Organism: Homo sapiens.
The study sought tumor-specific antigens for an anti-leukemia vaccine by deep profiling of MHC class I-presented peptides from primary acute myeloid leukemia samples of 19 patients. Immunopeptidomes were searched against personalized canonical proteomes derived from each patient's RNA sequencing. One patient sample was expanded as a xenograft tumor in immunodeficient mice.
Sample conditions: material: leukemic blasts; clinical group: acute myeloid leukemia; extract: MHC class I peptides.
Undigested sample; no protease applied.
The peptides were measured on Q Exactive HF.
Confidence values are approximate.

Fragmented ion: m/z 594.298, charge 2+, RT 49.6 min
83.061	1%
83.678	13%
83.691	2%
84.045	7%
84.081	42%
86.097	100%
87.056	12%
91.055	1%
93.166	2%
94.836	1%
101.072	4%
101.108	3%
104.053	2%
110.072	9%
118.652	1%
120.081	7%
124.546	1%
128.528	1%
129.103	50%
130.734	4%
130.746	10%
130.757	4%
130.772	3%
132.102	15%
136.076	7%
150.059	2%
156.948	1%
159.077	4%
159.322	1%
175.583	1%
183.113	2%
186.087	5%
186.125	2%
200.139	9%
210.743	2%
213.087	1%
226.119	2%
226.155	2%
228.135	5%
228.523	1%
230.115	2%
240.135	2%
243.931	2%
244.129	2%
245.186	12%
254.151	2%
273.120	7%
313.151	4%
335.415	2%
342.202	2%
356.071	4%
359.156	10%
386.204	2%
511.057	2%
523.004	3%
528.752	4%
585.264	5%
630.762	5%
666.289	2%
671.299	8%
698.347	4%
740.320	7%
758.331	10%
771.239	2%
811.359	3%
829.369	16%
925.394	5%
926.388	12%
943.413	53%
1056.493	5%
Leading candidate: KDDPSQSANLL
Certainty: 0.99
Modified residues: none
Explained intensity: 69%
Precursor neutral mass: 1186.581 Da
Order not fixed by the main ion series: K1-D2, P4-Q6
Ions assigned:
y(1) 132.102
y(2) 245.186
b(2) 244.129
b(3) 359.156
b(6) 671.299
b(7) 758.331
b(8) 829.369
b(9) 943.413
b(10) 1056.493
b(10)^2 528.752
y(3)-NH3 342.202
b(2)-H2O 226.119
b(7)-H2O 740.320
b(8)-H2O 811.359
b(9)-H2O 925.394
b(9)-NH3 926.388
a(1) 101.108
internal-SA 159.077
internal-AN 186.087
internal-NL-CO 200.139
internal-DP 213.087
internal-NL 228.135
internal-SAN 273.120
internal-PSQ 313.151
internal-SANL 386.204
internal-PSQSAN 585.264
imm Q-NH3 84.045
imm K-NH3 84.081
imm L/I 86.097
imm N 87.056
imm Q 101.072